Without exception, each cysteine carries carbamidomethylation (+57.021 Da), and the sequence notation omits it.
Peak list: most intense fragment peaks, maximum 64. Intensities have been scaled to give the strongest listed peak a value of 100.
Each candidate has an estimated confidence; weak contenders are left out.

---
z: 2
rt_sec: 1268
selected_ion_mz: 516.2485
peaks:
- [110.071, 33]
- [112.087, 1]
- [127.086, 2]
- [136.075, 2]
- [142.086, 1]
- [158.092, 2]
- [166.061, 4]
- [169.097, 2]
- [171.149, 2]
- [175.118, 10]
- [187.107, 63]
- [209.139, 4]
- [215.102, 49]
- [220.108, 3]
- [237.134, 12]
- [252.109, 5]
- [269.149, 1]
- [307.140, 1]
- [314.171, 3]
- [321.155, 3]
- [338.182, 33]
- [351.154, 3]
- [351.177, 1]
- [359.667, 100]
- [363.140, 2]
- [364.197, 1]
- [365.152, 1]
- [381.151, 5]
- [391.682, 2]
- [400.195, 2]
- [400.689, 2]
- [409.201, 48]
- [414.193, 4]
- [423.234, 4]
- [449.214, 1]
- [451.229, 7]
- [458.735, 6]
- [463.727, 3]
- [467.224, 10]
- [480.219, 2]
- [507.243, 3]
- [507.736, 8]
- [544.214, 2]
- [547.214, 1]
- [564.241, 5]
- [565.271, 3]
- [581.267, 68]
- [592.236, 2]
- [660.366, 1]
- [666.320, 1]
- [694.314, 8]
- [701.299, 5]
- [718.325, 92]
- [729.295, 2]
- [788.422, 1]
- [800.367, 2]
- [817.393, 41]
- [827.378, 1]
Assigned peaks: 175.12 is y1 | 338.18 is y2 | 467.22 is y3 | 581.27 is y4 | 718.33 is y5 | 359.67 is y5 2+ | 817.39 is y6 | 409.20 is y6 2+ | 458.74 is y7 2+ | 215.10 is b2 | 314.17 is b3 | 451.23 is b4 | 565.27 is b5 | 694.31 is b6 | 158.09 is y1-NH3 | 321.16 is y2-NH3 | 449.21 is y3-H2O | 564.24 is y4-NH3 | 701.30 is y5-NH3 | 351.15 is y5-NH3 2+ | 800.37 is y6-NH3 | 400.20 is y6-H2O 2+ | 400.69 is y6-NH3 2+ | 187.11 is a2 | 423.23 is a4 | 666.32 is a6 | 507.24 is p-H2O 2+ | 507.74 is p-NH3 2+ | 209.14 is int. VH-CO | 237.13 is int. VH | 252.11 is int. HN | 351.18 is int. VHN | 363.14 is int. HNE-H2O | 381.15 is int. HNE | 480.22 is int. VHNE | 544.21 is int. HNEY | 110.07 is imm. H | 112.09 is imm. R-NH3 | 136.08 is imm. Y
What it could be: {"DVVHNEYR": 0.99}
PTMs: none
Theoretical neutral mass: 1030.4832 Da
Mass error: -0.7 ppm
Intensity explained: 95%
Neutral mass: 1030.482 Da
Order not shown by the fragments: none

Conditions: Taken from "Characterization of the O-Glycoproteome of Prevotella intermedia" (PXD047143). The sample under study is from Prevotella intermedia ATCC 25611 = DSM 20706. Sample conditions: strain: ATCC 25611. The digestion used trypsin. Mass spectrometer used: Orbitrap Fusion Lumos.